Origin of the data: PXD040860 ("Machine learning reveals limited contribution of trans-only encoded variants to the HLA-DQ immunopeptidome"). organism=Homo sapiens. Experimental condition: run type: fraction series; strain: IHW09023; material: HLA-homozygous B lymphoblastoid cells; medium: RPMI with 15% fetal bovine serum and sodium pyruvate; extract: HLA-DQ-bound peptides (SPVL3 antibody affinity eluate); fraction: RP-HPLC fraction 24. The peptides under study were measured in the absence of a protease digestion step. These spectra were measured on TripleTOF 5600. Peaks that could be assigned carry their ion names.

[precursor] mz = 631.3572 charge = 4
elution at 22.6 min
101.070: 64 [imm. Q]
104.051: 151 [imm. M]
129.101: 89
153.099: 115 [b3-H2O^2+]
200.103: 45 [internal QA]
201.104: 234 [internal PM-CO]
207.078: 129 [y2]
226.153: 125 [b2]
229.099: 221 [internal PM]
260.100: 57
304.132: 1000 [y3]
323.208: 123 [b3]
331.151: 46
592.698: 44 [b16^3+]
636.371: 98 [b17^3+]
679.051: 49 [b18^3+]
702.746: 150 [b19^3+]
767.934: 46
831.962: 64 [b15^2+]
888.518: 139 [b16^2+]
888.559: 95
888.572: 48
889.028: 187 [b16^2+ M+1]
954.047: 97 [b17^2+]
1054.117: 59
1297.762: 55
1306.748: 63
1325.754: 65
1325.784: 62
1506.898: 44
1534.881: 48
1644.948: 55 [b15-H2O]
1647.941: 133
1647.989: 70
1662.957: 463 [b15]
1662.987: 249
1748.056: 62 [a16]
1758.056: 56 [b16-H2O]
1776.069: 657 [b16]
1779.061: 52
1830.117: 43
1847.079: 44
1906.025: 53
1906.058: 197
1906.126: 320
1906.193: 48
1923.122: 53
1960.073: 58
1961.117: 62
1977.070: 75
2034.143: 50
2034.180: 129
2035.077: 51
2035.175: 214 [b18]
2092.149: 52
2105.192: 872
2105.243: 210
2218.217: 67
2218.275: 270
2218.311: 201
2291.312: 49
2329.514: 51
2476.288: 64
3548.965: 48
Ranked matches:
#1 KPPKPVSKMRMATPLLMQALPMG 0.90
Modifications: none
Chemical formula: C112H196N30O27S4
Bond coverage: 9 of 22
From protein: HLA class II histocompatibility antigen gamma chain (CD74, P04233)